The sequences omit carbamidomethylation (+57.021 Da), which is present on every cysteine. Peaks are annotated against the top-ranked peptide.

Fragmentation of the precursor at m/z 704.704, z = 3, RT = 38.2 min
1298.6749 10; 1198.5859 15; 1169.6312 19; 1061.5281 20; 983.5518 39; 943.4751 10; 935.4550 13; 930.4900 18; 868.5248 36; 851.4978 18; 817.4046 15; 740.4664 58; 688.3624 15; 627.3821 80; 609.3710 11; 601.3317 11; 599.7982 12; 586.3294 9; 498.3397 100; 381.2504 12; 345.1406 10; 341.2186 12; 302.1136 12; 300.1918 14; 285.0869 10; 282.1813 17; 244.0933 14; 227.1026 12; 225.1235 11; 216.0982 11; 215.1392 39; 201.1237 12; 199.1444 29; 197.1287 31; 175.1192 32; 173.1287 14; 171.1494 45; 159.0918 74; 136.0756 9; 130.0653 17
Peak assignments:
175.1192  y_1 +R
498.3397  y_4 +PLL
627.3821  y_5 +E
740.4664  y_6 +I
868.5248  y_7 +Q
983.5518  y_8 +D
1169.6312  y_9 +W
1298.6749  y_10 +E
199.1444  b_2 +VV
300.1918  b_3 +T
943.4751  b_9
609.3710  y_5-H2O
851.4978  y_7-NH3
282.1813  b_3-H2O
381.2504  b_4-H2O
171.1494  a_2
173.1287  VT-CO internal
201.1237  VT internal
216.0982  SQ internal
227.1026  EP internal
244.0933  DQ internal
302.1136  WD internal
345.1406  SQE internal
159.0918  imm. W
Proposed peptide: VVTVSQEAEWDQIEPLLR
Est. probability: 99%
Matched intensity: 73%
Stretches of unproven order: V4-A8, P15-L17

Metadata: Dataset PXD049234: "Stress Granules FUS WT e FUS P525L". The specimen is from Homo sapiens. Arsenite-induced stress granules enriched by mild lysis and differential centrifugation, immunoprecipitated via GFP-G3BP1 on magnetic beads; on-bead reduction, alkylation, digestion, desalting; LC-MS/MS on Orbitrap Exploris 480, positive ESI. Recorded for this sample: material: stress granule immunoprecipitate; genotype: FUS P525L; treatment: anti-GFP pull-down (GFP-G3BP1); stress: sodium arsenite 0.5 mM. The digestion used trypsin. Spectra were acquired by HCD fragmentation; the instrument was Orbitrap Exploris 480.